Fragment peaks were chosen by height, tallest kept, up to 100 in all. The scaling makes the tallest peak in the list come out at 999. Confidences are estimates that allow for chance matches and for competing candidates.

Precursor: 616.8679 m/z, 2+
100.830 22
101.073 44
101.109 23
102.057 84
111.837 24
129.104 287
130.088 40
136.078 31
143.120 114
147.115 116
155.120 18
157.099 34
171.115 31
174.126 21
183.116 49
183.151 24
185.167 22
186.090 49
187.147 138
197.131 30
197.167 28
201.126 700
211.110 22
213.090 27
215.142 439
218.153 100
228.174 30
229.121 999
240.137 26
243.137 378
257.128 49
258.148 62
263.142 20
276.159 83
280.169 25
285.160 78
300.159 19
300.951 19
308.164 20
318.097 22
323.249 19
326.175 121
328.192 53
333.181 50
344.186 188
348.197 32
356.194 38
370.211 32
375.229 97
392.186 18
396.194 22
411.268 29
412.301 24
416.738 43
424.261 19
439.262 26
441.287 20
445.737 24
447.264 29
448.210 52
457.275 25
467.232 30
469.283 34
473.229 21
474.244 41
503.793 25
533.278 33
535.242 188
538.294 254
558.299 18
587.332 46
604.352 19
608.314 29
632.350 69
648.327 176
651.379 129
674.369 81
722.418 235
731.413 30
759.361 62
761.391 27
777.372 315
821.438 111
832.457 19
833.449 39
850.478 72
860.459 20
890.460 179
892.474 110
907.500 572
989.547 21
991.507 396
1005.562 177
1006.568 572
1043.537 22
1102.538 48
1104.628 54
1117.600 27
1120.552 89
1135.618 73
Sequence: KVLAFSIANNR 0.90
Mods: none; Intensity explained: 7%; Cleavages seen: 7 of 10; Species: Carnobacterium divergens; Measured neutral mass: 1231.721 Da; Order not shown by the fragments: A8-R11
Marked peaks: 101.109 (a1) | 228.174 (b2) | 323.249 (b3-H2O) | 412.301 (b4) | 474.244 (y4) | 587.332 (y5) | 674.369 (y6) | 821.438 (y7) | 892.474 (y8) | 1005.562 (y9) | 1104.628 (y10)
Looks chimeric with: IETIEISDDAK, charge 2, m/z 617.33; its peaks: 147.115 (y1) | 218.153 (y2) | 243.137 (b2) | 333.181 (y3) | 344.186 (b3) | 448.210 (y4) | 457.275 (b4) | 535.242 (y5) | 648.327 (y6) | 777.372 (y7) | 890.460 (y8) | 991.507 (y9) | 1120.552 (y10)

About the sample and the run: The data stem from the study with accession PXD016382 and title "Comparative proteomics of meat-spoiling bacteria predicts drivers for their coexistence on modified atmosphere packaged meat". The sample: material: bacterial cells; medium: meat simulation medium; time: exponential growth phase. The proteins were cleaved with trypsin. The measurements used Q Exactive HF-X as the mass spectrometer and HCD for fragmentation.